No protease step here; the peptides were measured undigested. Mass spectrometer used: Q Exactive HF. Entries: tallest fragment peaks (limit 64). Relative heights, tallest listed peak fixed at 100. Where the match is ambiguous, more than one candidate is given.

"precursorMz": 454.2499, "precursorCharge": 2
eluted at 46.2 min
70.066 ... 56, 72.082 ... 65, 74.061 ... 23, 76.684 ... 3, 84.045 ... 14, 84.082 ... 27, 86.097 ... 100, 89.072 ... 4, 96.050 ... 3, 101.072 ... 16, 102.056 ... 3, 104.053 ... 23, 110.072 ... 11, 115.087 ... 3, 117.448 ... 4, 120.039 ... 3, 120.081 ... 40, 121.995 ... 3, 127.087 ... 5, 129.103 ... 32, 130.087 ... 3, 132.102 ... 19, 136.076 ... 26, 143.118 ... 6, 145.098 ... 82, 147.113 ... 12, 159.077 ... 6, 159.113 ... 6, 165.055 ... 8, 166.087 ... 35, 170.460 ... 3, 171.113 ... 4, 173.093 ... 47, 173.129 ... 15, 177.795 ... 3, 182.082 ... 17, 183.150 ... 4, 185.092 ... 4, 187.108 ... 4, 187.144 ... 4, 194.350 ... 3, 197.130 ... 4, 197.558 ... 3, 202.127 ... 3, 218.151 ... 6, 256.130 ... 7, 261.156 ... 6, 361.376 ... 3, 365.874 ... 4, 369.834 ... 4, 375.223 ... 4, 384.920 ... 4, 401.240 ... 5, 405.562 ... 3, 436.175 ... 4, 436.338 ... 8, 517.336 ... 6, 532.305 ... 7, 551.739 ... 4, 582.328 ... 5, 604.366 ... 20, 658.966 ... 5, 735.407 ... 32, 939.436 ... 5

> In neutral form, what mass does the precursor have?
A neutral mass of 906.485 Da follows from (m/z − 1.00728) × 2.

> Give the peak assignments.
{"y1 +K": 147.113, "y2 +A": 218.151, "y5 +SVL": 517.336, "y6 +S": 604.366, "y7 +M": 735.407, "b2 +TA": 173.093, "y1-H2O": 129.103, "y1-NH3": 130.087, "a1": 74.061, "a2": 145.098, "int SV-CO": 159.113, "int SV": 187.108, "imm V": 72.082, "imm K-NH3": 84.082, "imm L/I": 86.097, "imm M": 104.053}

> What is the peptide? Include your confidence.
TAMSSVLAK - near certain, 99%

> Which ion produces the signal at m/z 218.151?
That's y2 at m/z 218.151, in other words the last 2 residues (AK), charge 1+.

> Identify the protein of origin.
Eukaryotic translation initiation factor 3 subunit A (EIF3A, Q14152), residues 524 to 532.

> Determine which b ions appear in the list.
b2.